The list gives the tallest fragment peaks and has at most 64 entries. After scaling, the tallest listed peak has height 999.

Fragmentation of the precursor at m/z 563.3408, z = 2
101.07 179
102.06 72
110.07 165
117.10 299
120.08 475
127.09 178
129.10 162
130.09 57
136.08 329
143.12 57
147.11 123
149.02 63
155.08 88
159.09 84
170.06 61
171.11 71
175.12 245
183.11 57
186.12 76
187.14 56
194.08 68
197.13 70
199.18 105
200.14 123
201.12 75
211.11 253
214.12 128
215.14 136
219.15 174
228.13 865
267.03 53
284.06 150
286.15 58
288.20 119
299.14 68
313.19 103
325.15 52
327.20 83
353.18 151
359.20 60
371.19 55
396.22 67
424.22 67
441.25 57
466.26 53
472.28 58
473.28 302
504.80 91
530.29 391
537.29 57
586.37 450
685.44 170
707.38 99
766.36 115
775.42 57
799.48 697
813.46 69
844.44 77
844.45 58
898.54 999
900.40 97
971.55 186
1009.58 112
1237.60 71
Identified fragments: y(1) +R = 175.12, y(4) +GLQ = 473.28, y(5) +I = 586.37, y(6) +V = 685.44, y(7) +N = 799.48, y(8) +V = 898.54, b(2) +VQ = 228.13, b(3) +V = 327.20, b(4) +N = 441.25, y(9)-NH3 = 1009.58, b(2)-NH3 = 211.11, b(4)-NH3 = 424.22, a(2) = 200.14, int(IG-CO) = 143.12, int(IG) = 171.11, int(VN-CO) = 186.12, int(VN) = 214.12, int(VNV) = 313.19, immonium Q = 101.07
Proposed peptides:
  VQVNVIGLQR (firm)
Monoisotopic mass: 1124.6666 Da
Error: +0.4 ppm
Intensity explained: 49%
Bonds covered: 6 of 9
Protein: Titin isoform X1 (ttn.2, A0AC58GHF7)
Protein's organism: Danio rerio
Neutral mass: 1124.667 Da
Stretches of unproven order: V1-Q2, G7-Q9

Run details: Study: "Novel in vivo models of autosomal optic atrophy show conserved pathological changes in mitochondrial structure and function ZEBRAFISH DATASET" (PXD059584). The origin of the sample is Danio rerio. Experimental condition: material: larval heads. Digestion of the proteins employed trypsin. Data were collected on Q Exactive. These are deconvoluted peaks, so an ion of higher charge, the precursor included, can appear at its 1+ m/z.